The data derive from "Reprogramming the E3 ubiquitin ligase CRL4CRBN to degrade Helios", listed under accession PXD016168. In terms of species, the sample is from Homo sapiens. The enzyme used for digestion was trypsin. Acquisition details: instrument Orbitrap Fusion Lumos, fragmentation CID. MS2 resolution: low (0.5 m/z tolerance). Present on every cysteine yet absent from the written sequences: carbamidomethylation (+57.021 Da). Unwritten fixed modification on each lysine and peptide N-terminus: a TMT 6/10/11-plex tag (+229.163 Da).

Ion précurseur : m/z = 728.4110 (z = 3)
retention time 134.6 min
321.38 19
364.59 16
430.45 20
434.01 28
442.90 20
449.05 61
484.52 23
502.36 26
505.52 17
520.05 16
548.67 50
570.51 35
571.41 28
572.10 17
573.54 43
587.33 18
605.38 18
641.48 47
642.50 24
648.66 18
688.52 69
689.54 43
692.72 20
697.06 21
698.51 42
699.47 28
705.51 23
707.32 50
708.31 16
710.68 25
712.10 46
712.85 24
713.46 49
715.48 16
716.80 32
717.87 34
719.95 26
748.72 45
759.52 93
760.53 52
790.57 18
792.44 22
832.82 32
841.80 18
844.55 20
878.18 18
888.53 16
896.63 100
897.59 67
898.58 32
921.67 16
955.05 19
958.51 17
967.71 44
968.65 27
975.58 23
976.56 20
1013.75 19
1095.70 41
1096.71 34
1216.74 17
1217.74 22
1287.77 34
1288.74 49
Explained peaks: 502.36 (y4), 688.52 (y6 +SV), 759.52 (y7 +A), 896.63 (y8 +H), 449.05 (y8^2), 967.71 (y9 +A), 484.52 (y9^2), 520.05 (y10^2 +A), 1095.70 (y11 +G), 548.67 (y11^2), 648.66 (y13^2 +SL), 570.51 (b3 +INI), 641.48 (b4 +A), 888.53 (b6 +SC), 975.58 (b7 +S), 573.54 (b9^2 +LG), 1216.74 (b10 +A), 1287.77 (b11 +A), 712.85 (b12^2 +H), 748.72 (b13^2 +A), 841.80 (b15^2 +SV), 958.51 (b7-NH3), 642.50 (b4 M+1), 760.53 (y7 M+1), 897.59 (y8 M+1), 968.65 (y9 M+1), 1096.71 (y11 M+1)
First choice: INIASCSLGAAHASVILTR [very high]
Mods: only the fixed ones
Precursor mass error: +0.8 ppm
Explained intensity: 53%
From protein: Isobutyryl-CoA dehydrogenase, mitochondrial (ACAD8, Q9UKU7)
Residues: 278-296
Organism: Homo sapiens